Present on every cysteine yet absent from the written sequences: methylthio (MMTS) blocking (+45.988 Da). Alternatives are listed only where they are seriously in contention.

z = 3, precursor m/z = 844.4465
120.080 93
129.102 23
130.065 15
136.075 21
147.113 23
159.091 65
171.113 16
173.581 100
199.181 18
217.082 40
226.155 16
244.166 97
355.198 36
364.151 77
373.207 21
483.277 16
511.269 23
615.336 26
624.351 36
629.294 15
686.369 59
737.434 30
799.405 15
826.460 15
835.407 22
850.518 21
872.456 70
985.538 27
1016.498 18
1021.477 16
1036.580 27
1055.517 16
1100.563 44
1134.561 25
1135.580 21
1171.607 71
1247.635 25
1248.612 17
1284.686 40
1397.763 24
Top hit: TDFFPGLGWLLLADLWAELEPK (prob. 99%)
Monoisotopic mass: 2530.3148 Da | Share of listed intensity explained: 74% | Bonds covered: 15 of 21 | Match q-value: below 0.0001 | Neutral mass: 2530.318 Da | Order taken from the database: T1-D2, F4-G8, E18-L19
Annotated peaks:
immonium F 120.080
y1-H2O 129.102
y1 147.113
immonium W 159.091
GL internal 171.113
b2 217.082
y2-H2O 226.155
y2 244.166
y3-H2O 355.198
b3 364.151
y3 373.207
PGLGW internal 511.269
y5 615.336
PGLGWL internal 624.351
y6 686.369
b8 835.407
y7 872.456
y8 985.538
b9 1021.477
y9 1100.563
b10 1134.561
y10 1171.607
b11 1247.635
y11 1284.686
y12 1397.763

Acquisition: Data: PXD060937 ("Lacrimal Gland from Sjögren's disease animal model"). Origin (species): Mus musculus. Sample conditions: material: lacrimal gland; strain: NOR/LtJ (NOD-derived); health: Sjögren's disease model (dry eye); time: 38 weeks of age; extract: urea lysate, S-Trap tryptic digest. Digested with trypsin. Fragmentation: HCD; instrument: Orbitrap Fusion ETD.